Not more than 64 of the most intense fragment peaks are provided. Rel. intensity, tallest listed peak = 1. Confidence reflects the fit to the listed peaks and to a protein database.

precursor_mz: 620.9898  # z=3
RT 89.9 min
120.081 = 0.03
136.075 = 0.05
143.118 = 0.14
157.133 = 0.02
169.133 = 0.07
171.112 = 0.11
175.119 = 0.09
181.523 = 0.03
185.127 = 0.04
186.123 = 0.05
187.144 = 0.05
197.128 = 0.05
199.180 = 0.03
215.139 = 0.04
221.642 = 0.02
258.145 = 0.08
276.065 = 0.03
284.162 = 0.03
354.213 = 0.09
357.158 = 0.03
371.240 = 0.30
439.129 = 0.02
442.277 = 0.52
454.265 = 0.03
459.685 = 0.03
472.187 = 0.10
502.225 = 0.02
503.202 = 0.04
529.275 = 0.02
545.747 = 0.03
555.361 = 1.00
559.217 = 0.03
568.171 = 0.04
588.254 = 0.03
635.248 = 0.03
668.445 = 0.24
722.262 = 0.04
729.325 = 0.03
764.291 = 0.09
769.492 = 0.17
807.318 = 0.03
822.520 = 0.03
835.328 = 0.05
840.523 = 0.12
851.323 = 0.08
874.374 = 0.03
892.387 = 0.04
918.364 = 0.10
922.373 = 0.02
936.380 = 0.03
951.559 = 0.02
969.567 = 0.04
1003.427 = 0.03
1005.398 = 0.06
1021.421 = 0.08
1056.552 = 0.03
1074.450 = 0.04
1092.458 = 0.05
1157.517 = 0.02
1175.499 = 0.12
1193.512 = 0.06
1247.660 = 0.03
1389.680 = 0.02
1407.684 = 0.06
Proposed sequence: GLSPVC(+57.02)DYEATILAPVR
Posterior probability: 99%
Molecular formula: C82H133N21O26S; Calculated mass: 1859.9451 Da; Protein: Rhoptry neck protein 2 (RON2, B6KV60); Residues: 539-555; Protein's organism: Toxoplasma gondii; Precursor neutral mass: 1859.948 Da
Peak identities: 175.119 y1; 371.240 y3; 186.123 y3++; 442.277 y4; 221.642 y4++; 555.361 y5; 668.445 y6; 769.492 y7; 840.523 y8; 969.567 y9; 1247.660 y11; 1407.684 y12; 171.112 b2; 258.145 b3; 454.265 b5; 729.325 b7; 892.387 b8; 1021.421 b9; 1092.458 b10; 1193.512 b11; 354.213 y3-NH3; 822.520 y8-H2O; 951.559 y9-H2O; 1389.680 y12-H2O; 874.374 b8-H2O; 1003.427 b9-H2O; 1074.450 b10-H2O; 1175.499 b11-H2O; 143.118 a2; 157.133 int LA-CO; 169.133 int PV-CO; 185.127 int LA; 187.144 int TI-CO; 197.128 int PV; 215.139 int TI; 276.065 int C(+57.02)D; 284.162 int SPV; 357.158 int PVC(+57.02); 439.129 int C(+57.02)DY; 472.187 int PVC(+57.02)D; 568.171 int C(+57.02)DYE; 635.248 int PVC(+57.02)DY; 764.291 int PVC(+57.02)DYE; 136.075 imm(Y)

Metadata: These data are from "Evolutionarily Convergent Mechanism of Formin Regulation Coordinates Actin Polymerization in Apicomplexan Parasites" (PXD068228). The sample originates from Toxoplasma gondii ME49. Experimental condition: strain: ME49; extract: in-gel tryptic digest. Proteins were digested with trypsin. Recorded on Orbitrap Eclipse.